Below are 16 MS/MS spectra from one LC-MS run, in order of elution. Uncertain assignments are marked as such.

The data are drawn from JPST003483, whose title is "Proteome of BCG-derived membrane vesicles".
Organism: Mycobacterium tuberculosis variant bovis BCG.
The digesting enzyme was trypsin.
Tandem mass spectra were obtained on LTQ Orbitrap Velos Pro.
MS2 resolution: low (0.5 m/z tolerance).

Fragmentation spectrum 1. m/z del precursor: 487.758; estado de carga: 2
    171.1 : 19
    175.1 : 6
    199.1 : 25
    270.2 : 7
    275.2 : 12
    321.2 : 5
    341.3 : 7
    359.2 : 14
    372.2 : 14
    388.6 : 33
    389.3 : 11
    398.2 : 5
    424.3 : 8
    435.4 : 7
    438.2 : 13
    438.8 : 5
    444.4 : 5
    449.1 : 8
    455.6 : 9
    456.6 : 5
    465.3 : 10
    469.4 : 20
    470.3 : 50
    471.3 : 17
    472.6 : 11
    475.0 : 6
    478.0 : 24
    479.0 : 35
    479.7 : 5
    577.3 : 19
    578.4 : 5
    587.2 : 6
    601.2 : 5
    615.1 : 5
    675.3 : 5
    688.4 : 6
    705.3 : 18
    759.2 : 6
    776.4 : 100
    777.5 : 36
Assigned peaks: 171.1: a2 | 199.1: b2 | 270.2: b3 | 321.2: y2 | 388.6: y6^2 | 398.2: b4 | 438.2: y7^2 | 449.1: y3 | 479.0: prec-H2O^2 | 577.3: y4 | 578.4: y4 M+1 | 688.4: y5-NH3 | 705.3: y5 | 776.4: y6 | 777.5: y6 M+1
Peptide call: VVAQQQC[Propionamide]K
Match confidence: 75%

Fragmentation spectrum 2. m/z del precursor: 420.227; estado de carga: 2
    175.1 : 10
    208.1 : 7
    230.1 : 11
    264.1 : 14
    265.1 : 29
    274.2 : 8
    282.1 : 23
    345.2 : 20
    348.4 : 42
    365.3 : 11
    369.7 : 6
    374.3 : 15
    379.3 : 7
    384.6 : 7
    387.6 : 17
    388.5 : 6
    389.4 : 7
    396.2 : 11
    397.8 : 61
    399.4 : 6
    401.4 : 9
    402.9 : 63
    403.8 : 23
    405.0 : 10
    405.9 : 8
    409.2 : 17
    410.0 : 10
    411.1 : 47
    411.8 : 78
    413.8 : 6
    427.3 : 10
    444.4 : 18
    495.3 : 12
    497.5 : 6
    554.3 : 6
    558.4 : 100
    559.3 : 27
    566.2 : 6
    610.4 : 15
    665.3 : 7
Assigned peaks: 175.1: y1 | 264.1: b2-H2O | 274.2: y2 | 282.1: b2 | 345.2: y3 | 348.4: y6^2 | 379.3: b3-NH3 | 396.2: b3 | 411.1: prec-H2O^2 | 444.4: y4 | 495.3: b4 | 558.4: y5 | 559.3: y5 M+1 | 566.2: b5 | 665.3: b6
Peptide call: [Carbamidomethyl]-SHNVAVR
Match confidence: 75%
Lower-ranked matches: SH[Carbamidomethyl]NVAVR (10%)
Same sequence; the site is what is uncertain.

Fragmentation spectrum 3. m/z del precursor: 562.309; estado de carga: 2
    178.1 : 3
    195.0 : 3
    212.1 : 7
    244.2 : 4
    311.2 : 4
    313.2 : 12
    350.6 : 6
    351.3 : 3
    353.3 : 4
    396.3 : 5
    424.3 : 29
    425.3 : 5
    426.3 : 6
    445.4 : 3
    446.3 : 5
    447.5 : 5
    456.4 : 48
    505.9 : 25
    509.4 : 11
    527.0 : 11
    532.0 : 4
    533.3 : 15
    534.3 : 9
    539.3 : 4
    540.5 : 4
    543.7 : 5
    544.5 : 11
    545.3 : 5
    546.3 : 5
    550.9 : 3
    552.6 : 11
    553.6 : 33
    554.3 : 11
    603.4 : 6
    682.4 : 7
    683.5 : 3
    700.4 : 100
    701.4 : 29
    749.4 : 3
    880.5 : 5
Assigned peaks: 244.2: y2 | 396.3: a4 | 424.3: b4 | 425.3: b4 M+1 | 445.4: y4 | 456.4: y9^2 | 505.9: y10^2 | 546.3: y5 | 553.6: prec-H2O^2 | 554.3: prec-NH3^2 | 603.4: y6 | 682.4: y7-H2O | 683.5: y7-H2O M+1 | 700.4: y7 | 701.4: y7 M+1 | 749.4: b8-NH3 | 880.5: b9
Peptide call: LVT[Dehydrated]QPGTSNPK
Match confidence: 85%
Modified residues: dehydration on T3
Residues whose order the peaks leave open: T3-Q4, S8-N9, P10-K11

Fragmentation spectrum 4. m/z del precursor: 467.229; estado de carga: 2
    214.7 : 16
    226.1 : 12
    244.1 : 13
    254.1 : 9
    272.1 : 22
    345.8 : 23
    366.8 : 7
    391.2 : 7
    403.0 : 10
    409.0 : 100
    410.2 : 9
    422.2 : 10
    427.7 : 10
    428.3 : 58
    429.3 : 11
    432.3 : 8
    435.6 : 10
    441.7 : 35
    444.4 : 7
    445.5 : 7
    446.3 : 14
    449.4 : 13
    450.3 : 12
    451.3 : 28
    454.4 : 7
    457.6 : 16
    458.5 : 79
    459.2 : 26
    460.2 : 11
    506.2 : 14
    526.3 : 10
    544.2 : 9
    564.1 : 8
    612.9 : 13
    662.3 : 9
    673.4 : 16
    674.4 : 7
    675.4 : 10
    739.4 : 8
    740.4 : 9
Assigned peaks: 226.1: b2-H2O | 244.1: b2 | 254.1: y2-H2O | 272.1: y2 | 345.8: y5^2 | 391.2: b3 | 428.3: y3 | 429.3: y3 M+1 | 458.5: prec-H2O^2 | 506.2: b4 | 526.3: y4-NH3 | 662.3: b5 | 673.4: y5-NH3 | 674.4: y5-NH3 M+1
Peptide call: NQ[Deamidated]FDRPR
Match confidence: 80%
Lower-ranked matches: N[Deamidated]QFDRPR (20%)
Same sequence; the site is what is uncertain.

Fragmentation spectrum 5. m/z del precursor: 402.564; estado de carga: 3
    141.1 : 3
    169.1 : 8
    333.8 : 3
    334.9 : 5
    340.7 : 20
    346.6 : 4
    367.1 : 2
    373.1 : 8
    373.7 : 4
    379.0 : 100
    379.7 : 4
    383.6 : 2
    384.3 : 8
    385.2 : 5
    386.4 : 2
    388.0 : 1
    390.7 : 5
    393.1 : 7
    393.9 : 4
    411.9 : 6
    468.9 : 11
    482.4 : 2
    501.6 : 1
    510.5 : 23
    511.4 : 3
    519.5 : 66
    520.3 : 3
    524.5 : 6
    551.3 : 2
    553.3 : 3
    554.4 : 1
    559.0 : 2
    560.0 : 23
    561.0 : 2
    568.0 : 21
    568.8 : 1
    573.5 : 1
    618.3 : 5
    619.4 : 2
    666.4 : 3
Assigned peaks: 141.1: a2 | 169.1: b2 | 333.8: y5^2 | 340.7: y9-H2O^3 | 367.1: b4-NH3 | 373.1: y10-H2O^3 | 379.0: y10^3 | 384.3: b4 | 411.9: y7^2 | 468.9: y8^2 | 510.5: y9-H2O^2 | 519.5: y9^2 | 553.3: y4 | 554.4: y4 M+1 | 568.0: y10^2 | 666.4: y5
Peptide call: APTNGVIAH[Carbamidomethyl]LR
Match confidence: 70%

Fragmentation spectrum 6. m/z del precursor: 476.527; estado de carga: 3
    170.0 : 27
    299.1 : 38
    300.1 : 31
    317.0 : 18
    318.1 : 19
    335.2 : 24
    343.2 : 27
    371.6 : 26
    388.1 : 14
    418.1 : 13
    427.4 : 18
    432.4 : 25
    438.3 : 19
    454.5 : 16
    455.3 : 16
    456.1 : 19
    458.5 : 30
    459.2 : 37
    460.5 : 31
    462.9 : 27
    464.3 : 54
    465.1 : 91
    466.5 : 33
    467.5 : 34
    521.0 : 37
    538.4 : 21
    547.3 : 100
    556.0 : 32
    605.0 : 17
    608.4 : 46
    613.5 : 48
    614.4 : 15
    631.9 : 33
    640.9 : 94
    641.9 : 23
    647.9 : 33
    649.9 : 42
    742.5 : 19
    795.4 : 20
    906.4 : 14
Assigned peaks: nothing assigned
Peptide call: no peptide assigned

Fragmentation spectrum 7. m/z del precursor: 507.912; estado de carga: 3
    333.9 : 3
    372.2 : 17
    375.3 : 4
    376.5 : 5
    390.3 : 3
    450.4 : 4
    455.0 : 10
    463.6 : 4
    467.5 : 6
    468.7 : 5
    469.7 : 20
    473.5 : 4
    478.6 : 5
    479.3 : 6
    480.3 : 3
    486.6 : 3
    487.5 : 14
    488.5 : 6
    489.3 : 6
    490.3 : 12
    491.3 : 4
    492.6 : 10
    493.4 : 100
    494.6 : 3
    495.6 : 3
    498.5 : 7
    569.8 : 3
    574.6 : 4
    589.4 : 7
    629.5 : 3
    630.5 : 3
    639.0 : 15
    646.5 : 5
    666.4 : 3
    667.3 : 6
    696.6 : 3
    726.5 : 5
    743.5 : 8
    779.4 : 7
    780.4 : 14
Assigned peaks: 372.2: y7^2 | 375.3: y3 | 490.3: y4 | 491.3: y4 M+1 | 493.4: y9^2 | 589.4: y5 | 646.5: y6 | 666.4: b5 | 743.5: y7 | 779.4: b6
Peptide call: DLRVEIPGVDTVR, carrying an iron(III) ion in place of three protons (+52.911 Da) at an undetermined site
Match confidence: 90%

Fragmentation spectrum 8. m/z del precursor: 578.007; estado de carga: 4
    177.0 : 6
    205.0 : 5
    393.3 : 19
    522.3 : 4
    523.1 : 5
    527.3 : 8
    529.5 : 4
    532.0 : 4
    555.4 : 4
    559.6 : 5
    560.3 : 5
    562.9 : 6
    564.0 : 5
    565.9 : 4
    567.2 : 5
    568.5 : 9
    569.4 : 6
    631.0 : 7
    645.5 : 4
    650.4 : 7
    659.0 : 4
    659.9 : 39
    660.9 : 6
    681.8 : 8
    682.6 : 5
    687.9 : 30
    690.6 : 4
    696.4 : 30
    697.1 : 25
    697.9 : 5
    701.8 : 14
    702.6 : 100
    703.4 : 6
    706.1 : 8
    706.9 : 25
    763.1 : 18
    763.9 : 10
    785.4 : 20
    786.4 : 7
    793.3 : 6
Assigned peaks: 177.0: a2 | 205.0: b2 | 393.3: y7^2 | 562.9: y10^2 | 659.9: y17^3 | 702.6: y18^3 | 706.1: b12^2 | 763.1: b13^2 | 785.4: y7 | 786.4: y7 M+1
Peptide call: GFQSIHESDMLLLPDPETAR plus an iron(III) ion in place of three protons (+52.911 Da), site not determined
Match confidence: 40%

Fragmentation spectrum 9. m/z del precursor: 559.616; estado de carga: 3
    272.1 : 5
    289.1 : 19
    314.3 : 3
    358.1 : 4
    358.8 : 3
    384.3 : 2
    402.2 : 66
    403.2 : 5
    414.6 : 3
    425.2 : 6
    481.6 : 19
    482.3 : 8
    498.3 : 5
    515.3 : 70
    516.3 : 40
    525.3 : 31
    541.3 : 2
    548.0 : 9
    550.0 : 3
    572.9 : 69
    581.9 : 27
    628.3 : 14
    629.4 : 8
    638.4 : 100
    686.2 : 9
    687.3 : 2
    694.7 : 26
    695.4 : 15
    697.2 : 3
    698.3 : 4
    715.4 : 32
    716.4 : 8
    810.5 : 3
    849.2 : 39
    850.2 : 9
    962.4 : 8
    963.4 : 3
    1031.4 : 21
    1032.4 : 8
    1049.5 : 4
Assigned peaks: nothing assigned
Peptide call: unassigned

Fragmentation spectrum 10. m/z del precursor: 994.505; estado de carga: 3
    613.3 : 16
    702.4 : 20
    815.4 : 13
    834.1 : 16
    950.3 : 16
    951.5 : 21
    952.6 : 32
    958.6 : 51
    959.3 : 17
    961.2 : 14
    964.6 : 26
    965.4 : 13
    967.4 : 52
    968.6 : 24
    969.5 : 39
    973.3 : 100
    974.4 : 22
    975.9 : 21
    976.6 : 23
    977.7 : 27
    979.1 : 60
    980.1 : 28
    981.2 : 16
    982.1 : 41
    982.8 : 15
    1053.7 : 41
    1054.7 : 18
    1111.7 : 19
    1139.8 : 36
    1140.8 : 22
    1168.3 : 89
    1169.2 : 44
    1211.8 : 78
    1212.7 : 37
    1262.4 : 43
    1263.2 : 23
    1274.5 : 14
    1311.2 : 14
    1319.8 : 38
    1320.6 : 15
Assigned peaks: 613.3: y5 | 815.4: b18^2 | 834.1: y16^2 | 1053.7: y20^2 | 1139.8: y22^2 | 1168.3: y23^2 | 1211.8: y24^2 | 1262.4: y25^2 | 1319.8: y26^2
Peptide call: [Carbamidomethyl]-AGSADTSGGDQPTLGVASLEVAVLDANRPR
Match confidence: 25%

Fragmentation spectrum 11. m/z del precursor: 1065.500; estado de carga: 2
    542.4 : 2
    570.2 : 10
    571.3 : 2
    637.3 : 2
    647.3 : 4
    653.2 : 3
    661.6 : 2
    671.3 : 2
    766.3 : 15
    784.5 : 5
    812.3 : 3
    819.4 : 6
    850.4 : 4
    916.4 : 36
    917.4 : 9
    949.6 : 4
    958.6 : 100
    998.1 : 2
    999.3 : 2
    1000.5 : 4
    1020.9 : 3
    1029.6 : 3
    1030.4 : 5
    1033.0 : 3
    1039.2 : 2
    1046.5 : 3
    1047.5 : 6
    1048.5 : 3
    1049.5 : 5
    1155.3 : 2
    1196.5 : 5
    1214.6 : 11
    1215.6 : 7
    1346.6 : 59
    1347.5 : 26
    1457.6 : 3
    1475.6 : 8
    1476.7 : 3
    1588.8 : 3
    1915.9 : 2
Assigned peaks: 542.4: b5 | 637.3: b6-H2O | 647.3: y5 | 766.3: b7-H2O | 784.5: b7 | 819.4: y7 | 850.4: y14-H2O^2 | 916.4: y8 | 917.4: y8 M+1 | 949.6: y16-H2O^2 | 958.6: y16^2 | 1046.5: y9-NH3 | 1049.5: b9-H2O | 1196.5: b10-H2O | 1214.6: b10 | 1215.6: b10 M+1 | 1346.6: y11 | 1347.5: y11 M+1 | 1457.6: y12-H2O | 1475.6: y12 | 1476.7: y12 M+1 | 1588.8: y13 | 1915.9: y16
Peptide call: TIPTELEPWFPGDEDVER
Match confidence: 90%
Modified residues: none
Residues whose order the peaks leave open: T1-I2, P3-E5, P8-F10, G12-D13, E14-R18

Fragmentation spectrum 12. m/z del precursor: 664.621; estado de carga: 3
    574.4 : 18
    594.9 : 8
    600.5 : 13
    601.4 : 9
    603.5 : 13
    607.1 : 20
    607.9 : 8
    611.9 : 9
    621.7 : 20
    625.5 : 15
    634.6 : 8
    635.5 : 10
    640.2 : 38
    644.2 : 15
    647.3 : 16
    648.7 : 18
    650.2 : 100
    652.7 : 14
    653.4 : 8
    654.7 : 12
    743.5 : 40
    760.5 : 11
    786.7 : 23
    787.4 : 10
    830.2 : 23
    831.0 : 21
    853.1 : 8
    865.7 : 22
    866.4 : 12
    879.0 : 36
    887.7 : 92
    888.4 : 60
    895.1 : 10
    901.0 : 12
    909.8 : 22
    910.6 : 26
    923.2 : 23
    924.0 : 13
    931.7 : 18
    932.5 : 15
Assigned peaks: nothing assigned
Peptide call: no peptide assigned

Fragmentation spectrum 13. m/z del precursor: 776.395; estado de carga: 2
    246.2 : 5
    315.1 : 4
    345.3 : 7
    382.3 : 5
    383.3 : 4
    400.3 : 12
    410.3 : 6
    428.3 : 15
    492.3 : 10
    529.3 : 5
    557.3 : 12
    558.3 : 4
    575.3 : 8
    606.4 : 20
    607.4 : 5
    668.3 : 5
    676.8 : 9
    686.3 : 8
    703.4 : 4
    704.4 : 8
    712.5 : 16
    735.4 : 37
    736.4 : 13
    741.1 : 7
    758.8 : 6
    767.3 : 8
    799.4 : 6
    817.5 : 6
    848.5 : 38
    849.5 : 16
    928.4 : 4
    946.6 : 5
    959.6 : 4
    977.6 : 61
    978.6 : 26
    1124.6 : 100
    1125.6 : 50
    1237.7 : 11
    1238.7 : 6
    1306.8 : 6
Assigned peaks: 246.2: y2 | 315.1: b4 | 345.3: y3 | 400.3: a5 | 410.3: b5-H2O | 428.3: b5 | 492.3: y4 | 557.3: b6-H2O | 575.3: b6 | 606.4: y5 | 607.4: y5 M+1 | 676.8: y11^2 | 686.3: b7-H2O | 703.4: y12-H2O^2 | 704.4: b7 | 712.5: y12^2 | 735.4: y6 | 736.4: y6 M+1 | 741.1: y13^2 | 767.3: prec-H2O^2 | 799.4: b8-H2O | 817.5: b8 | 848.5: y7 | 849.5: y7 M+1 | 928.4: b9-H2O | 946.6: b9 | 959.6: y8-H2O | 977.6: y8 | 978.6: y8 M+1 | 1124.6: y9 | 1125.6: y9 M+1 | 1237.7: y10 | 1238.7: y10 M+1 | 1306.8: b12
Peptide call: AGAN[Deamidated]LFELENFVAR
Match confidence: 95%
Modified residues: deamidation on N4
Residues whose order the peaks leave open: A13-R14

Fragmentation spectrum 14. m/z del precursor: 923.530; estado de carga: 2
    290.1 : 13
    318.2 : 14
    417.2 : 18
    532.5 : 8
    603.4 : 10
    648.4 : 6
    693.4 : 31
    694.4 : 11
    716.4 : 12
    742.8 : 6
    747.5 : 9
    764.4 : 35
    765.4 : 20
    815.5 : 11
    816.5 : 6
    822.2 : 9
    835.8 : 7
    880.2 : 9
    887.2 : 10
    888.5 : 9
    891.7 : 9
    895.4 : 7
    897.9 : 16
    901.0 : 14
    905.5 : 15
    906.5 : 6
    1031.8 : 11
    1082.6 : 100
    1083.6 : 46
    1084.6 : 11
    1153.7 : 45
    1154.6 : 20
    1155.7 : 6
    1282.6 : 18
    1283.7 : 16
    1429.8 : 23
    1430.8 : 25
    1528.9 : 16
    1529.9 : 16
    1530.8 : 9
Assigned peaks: 290.1: a2 | 318.2: b2 | 417.2: b3 | 532.5: y6 | 603.4: y7 | 693.4: b5 | 694.4: b5 M+1 | 716.4: y8 | 764.4: b6 | 765.4: b6 M+1 | 815.5: y9 | 816.5: y9 M+1 | 1082.6: y12 | 1083.6: y12 M+1 | 1153.7: y13 | 1154.6: y13 M+1 | 1282.6: y14 | 1283.7: y14 M+1 | 1429.8: y15 | 1430.8: y15 M+1 | 1528.9: y16 | 1529.9: b15 | 1530.8: b15 M+1
Peptide call: [Carbamidomethyl]-FIVFEAPAVVLATGGIGK
Match confidence: 70%

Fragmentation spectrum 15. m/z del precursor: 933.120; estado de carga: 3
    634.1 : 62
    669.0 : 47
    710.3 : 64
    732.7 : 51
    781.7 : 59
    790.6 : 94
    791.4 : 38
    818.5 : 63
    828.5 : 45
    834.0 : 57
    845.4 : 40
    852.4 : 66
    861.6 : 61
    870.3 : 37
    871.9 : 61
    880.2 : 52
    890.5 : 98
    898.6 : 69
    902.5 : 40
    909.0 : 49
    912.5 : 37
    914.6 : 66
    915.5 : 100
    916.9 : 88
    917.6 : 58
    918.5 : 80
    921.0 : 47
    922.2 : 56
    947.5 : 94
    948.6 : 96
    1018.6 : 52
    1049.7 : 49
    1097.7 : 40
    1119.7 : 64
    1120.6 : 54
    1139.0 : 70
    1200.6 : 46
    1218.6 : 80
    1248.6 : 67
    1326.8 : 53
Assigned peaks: nothing assigned
Peptide call: not identified

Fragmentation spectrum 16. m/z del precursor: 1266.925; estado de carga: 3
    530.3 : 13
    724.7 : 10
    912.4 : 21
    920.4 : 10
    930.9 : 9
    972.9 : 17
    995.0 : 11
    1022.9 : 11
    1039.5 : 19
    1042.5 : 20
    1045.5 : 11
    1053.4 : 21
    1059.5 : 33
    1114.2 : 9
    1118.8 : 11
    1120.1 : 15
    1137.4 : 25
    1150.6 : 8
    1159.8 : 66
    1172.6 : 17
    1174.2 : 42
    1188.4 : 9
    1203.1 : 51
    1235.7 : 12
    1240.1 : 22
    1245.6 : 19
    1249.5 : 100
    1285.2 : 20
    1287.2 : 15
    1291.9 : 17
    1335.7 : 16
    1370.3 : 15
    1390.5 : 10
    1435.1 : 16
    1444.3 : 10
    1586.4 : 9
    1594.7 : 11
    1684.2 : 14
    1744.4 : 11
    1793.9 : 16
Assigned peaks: 530.3: y9^2 | 912.4: y8 | 920.4: b8 | 930.9: b17^2 | 995.0: b19^2 | 1042.5: y9-NH3 | 1059.5: y9 | 1172.6: y10 | 1245.6: b12-NH3 | 1335.7: y11 | 1444.3: b26^2 | 1594.7: b29^2 or y13-NH3 | 1793.9: y15-H2O
Peptide call: KAEN[Deamidated]YLISTGIADTAYFGAEAEFYIFDSVSFDSR
Match confidence: 45%